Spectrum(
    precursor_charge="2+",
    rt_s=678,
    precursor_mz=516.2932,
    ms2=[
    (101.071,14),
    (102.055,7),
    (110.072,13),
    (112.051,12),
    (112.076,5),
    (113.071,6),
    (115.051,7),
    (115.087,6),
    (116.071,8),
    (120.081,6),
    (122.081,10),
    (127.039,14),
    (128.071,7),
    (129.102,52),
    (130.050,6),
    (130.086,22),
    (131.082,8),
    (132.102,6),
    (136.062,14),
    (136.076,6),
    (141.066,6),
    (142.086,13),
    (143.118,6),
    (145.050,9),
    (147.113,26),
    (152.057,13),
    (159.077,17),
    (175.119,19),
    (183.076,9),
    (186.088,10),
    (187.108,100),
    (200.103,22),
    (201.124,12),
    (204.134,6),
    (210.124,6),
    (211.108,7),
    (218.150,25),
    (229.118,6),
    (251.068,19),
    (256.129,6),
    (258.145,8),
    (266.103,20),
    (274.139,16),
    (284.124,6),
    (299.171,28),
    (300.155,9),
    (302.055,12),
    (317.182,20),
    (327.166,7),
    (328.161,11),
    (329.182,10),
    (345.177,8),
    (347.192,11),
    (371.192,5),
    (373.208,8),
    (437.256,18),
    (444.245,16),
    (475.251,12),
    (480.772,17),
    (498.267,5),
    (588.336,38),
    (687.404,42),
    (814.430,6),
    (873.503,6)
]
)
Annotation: {"y1": 147.113, "y2": 218.150, "y3": 347.192, "y4": 475.251, "y5": 588.336, "y6": 687.404, "y7": 873.503, "y7^2": 437.256, "y8^2": 480.772, "b2": 159.077, "b3": 345.177, "b4": 444.245, "b7": 814.430, "y1-H2O": 129.102, "y1-NH3": 130.086, "y2-NH3": 201.124, "y3-H2O": 329.182, "b2-H2O": 141.066, "b3-H2O": 327.166, "a2": 131.082, "a3": 317.182, "internal IQE": 371.192, "internal SK(cm)V": 373.208, "imm Q": 101.071, "imm E": 102.055}
First choice: ASK(cm)VIQEAK
Probability correct: 75%

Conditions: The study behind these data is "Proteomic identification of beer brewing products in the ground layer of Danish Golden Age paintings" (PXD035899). Sample conditions: material: painting ground layer (canvas). Proteolysis was carried out with trypsin. Precursors were fragmented using HCD; instrument: Q Exactive HF.